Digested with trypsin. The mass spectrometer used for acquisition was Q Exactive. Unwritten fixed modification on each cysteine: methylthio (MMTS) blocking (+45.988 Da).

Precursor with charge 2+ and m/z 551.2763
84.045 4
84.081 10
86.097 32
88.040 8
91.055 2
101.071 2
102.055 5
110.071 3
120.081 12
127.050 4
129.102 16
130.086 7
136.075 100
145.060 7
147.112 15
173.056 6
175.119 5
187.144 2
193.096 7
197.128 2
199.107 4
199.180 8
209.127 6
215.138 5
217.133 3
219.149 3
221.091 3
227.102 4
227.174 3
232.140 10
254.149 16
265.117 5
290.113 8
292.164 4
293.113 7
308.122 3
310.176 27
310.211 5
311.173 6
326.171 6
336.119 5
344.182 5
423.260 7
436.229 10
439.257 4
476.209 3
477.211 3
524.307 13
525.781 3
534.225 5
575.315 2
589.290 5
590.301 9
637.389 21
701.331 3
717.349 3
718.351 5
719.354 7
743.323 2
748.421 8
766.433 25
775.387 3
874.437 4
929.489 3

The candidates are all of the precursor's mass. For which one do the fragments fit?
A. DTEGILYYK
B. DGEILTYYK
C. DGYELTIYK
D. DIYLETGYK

Answer: C (DGYELTIYK).

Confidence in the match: very high
Annotated peaks: 84.045 (imm E-H2O) | 84.081 (imm K-NH3) | 86.097 (imm L/I) | 88.040 (a1) | 102.055 (imm E) | 129.102 (y1-H2O) | 130.086 (y1-NH3) | 136.075 (imm Y) | 145.060 (a2) | 147.112 (y1) | 173.056 (b2) | 187.144 (int LT-CO) | 193.096 (int GY-CO) | 197.128 (int LT-H2O) | 215.138 (int LT) | 221.091 (int GY) | 265.117 (int YE-CO) | 292.164 (y2-H2O) | 293.113 (int YE) | 308.122 (a3) | 310.176 (y2) | 326.171 (int ELT-H2O) | 336.119 (b3) | 344.182 (int ELT) | 423.260 (y3) | 524.307 (y4) | 637.389 (y5) | 748.421 (y6-H2O) | 766.433 (y6) | 929.489 (y7)